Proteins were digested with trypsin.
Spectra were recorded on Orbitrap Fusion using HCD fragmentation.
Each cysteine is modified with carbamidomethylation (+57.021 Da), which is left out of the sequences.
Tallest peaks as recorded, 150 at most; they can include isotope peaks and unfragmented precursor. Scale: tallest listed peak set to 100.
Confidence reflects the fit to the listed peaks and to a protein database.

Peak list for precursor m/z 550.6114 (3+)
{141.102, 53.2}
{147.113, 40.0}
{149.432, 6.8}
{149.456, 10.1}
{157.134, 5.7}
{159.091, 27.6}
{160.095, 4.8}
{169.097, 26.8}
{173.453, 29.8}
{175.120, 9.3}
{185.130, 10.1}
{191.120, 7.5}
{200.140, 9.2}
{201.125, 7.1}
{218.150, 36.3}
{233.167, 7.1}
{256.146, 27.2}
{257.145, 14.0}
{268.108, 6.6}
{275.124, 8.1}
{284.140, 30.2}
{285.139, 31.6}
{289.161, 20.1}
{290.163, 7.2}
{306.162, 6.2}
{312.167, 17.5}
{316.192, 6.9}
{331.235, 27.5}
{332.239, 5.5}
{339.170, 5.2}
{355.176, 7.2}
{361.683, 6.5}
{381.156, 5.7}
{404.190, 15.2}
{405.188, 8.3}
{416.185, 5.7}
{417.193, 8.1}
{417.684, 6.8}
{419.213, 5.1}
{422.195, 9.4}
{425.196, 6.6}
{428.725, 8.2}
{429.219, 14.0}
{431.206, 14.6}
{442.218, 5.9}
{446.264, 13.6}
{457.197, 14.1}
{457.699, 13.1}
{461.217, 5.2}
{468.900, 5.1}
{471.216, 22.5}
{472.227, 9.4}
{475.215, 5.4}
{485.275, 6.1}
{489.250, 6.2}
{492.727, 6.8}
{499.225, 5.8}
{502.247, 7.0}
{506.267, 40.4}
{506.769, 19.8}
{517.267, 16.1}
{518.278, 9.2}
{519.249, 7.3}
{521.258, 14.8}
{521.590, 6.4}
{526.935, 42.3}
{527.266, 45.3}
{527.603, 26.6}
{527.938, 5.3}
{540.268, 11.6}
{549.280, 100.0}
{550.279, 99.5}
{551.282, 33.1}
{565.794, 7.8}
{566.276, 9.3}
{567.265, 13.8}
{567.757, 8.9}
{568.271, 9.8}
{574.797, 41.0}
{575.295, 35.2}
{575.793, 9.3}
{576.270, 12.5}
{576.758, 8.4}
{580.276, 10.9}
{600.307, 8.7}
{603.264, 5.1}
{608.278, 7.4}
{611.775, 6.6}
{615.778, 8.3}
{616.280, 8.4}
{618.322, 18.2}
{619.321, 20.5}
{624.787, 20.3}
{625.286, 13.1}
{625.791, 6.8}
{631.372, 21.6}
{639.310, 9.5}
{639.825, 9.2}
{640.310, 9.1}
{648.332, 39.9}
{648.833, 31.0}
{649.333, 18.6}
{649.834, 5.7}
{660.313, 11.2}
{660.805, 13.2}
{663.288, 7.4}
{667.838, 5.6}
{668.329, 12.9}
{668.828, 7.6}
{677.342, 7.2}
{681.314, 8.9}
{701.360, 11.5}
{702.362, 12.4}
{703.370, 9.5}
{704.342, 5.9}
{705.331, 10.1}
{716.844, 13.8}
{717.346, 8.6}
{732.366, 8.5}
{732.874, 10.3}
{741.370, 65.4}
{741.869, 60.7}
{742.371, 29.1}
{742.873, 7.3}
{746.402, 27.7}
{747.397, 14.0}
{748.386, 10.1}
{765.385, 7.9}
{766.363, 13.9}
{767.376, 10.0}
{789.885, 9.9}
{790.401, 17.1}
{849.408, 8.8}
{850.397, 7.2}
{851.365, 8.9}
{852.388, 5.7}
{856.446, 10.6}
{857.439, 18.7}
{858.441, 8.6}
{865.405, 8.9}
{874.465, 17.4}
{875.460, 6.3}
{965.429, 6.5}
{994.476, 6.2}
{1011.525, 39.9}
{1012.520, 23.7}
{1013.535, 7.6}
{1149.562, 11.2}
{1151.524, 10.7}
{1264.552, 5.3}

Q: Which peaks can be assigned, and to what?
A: 141.10: a2; 147.11: y1; 157.13: internal IA-CO; 159.09: imm. W; 160.10: imm. W isotope; 169.10: b2; 185.13: internal IA; 200.14: y2-H2O; 201.13: y2-NH3; 218.15: y2; 256.15: internal PW-CO; 275.12: internal HH; 284.14: internal PW; 316.19: y6^2; 331.24: y3; 332.24: y3 isotope; 355.18: b3; 422.20: internal FHH; 428.73: y8-H2O^2; 429.22: y8-NH3^2; 431.21: internal PWF; 446.26: y4; 471.22: internal WFH; 502.25: b4; 506.27: y9^2; 506.77: y9^2 isotope; 526.94: y13^3; 527.27: y13^3 isotope; 527.60: y13^3 2nd isotope; 527.94: y13^3 3rd isotope; 565.79: y10-H2O^2; 566.28: y10-NH3^2; 568.27: internal PWFH; 574.80: y10^2; 575.30: y10^2 isotope; 575.79: y10^2 2nd isotope; 608.28: internal WFHH; 631.37: y6; 639.31: b5; 639.83: y11-NH3^2; 648.33: y11^2; 648.83: y11^2 isotope; 649.33: y11^2 2nd isotope; 649.83: y11^2 3rd isotope; 660.31: b11^2; 705.33: internal PWFHH; 716.84: b12^2; 717.35: b12^2 isotope; 732.37: y12-H2O^2; 741.37: y12^2; 741.87: y12^2 isotope; 742.37: y12^2 2nd isotope; 742.87: y12^2 3rd isotope; 746.40: y7; 789.89: y13^2; 856.45: y8-H2O; 857.44: y8-NH3; 858.44: y8-NH3 isotope; 874.47: y8; 875.46: y8 isotope; 1011.53: y9; 1012.52: y9 isotope

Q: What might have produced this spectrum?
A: APWFHHQN[Deamidated]GKDIAK (confidence 99%)